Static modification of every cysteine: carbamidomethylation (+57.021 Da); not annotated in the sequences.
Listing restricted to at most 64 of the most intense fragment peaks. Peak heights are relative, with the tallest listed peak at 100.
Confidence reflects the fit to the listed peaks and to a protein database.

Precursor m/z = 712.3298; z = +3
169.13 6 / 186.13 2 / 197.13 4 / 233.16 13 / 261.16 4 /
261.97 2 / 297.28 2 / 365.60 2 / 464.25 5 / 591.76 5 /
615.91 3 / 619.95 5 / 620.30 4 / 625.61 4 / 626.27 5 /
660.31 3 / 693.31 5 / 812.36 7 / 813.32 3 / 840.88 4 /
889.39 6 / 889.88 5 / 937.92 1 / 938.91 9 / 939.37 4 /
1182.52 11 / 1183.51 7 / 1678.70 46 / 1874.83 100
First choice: FLPVTEEHPTGN(+0.98)CTSPYGK, probable, 85%
Mods: deamidation on N12
Molecular formula: C94H139N23O32S
Calculated monoisotopic mass: 2133.9677 Da
Precursor mass error: -0.1 ppm
Share of listed intensity explained: 77%
Precursor neutral mass: 2133.968 Da
Marked peaks:
169.13,int. PV-CO
197.13,int. PV
233.16,a2
261.16,b2
464.25,y4
591.76,y11^2
625.61,y17^3
812.36,y7
889.39,y16^2
937.92,y17^2
1182.52,y11
1678.70,y15
1874.83,y17

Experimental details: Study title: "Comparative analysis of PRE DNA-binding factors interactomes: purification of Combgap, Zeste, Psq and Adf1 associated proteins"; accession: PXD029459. Source species: Drosophila melanogaster. Recorded for this sample: strain: S2 cells; material: nuclear extract; extract: immunoprecipitation eluate. Digestion was done with trypsin. Instrument: Orbitrap Fusion Lumos.